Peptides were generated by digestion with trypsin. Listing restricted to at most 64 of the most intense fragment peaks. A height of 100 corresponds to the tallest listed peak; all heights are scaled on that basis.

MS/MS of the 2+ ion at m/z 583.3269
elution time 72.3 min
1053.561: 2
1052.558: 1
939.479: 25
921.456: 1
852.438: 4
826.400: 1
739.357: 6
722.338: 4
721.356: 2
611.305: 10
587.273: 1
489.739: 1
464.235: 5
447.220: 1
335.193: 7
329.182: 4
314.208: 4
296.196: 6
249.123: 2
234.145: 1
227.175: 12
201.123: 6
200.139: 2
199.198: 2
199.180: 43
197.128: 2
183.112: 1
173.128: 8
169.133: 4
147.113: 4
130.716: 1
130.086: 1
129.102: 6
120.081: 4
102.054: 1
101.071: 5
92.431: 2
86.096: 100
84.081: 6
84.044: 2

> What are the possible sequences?
LLSLQFETSK
Confidence in the match: confident, 99%

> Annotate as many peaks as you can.
84.044: E-H2O immonium | 84.081: K-NH3 immonium | 86.096: L/I immonium | 101.071: Q immonium | 102.054: E immonium | 120.081: F immonium | 129.102: y1-H2O | 130.086: y1-NH3 | 147.113: y1 | 173.128: int. LS-CO | 183.112: int. LS-H2O | 199.180: a2 | 201.123: int. LS | 227.175: b2 | 234.145: y2 | 296.196: b3-H2O | 314.208: b3 | 329.182: int. SLQ | 335.193: y3 | 464.235: y4 | 611.305: y5 | 721.356: y6-H2O | 722.338: y6-NH3 | 739.357: y6 | 939.479: y8 | 1052.558: y9 | 1053.561: y9 isotope

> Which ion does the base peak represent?
What appears at m/z 86.096 is L/I immonium, namely the immonium ion of leucine or isoleucine.

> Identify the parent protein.
DEAD-box ATP-dependent RNA helicase RhpA (rhpA, O25029, Helicobacter pylori), residues 426 to 435.

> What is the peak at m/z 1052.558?
You are looking at y9 at m/z 1052.558, which corresponds to the last 9 residues (LSLQFETSK), charge 1+.